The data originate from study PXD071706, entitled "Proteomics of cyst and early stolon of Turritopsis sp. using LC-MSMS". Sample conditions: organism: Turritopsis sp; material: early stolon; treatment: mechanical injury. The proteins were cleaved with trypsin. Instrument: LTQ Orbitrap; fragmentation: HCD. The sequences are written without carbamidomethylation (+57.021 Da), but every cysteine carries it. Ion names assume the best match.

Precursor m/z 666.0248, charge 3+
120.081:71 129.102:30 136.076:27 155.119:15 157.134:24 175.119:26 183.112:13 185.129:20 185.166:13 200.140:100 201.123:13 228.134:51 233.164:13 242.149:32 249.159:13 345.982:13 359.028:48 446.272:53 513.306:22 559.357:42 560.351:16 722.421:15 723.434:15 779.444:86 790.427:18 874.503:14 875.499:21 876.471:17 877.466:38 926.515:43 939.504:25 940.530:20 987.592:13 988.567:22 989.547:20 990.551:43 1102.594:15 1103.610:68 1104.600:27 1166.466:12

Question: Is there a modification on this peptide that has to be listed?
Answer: No.

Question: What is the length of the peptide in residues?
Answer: A total of 18 residues.

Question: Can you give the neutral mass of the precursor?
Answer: 1995.053 Da, where the mass equals 3 times (m/z − 1.00728).

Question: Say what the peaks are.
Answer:
- y7, 779.44
- Imm-F, 120.08
- y4, 446.27
- y8, 926.52
- y5, 559.36
- Imm-Y, 136.08
- y1, 175.12
- b9, 939.50
- b5, 513.31
- y6, 722.42
- b7, 723.43

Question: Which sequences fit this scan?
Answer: {"VKADVPLSEMFGYIGTLR": "99%"}

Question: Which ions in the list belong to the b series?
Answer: b5, b7 and b9.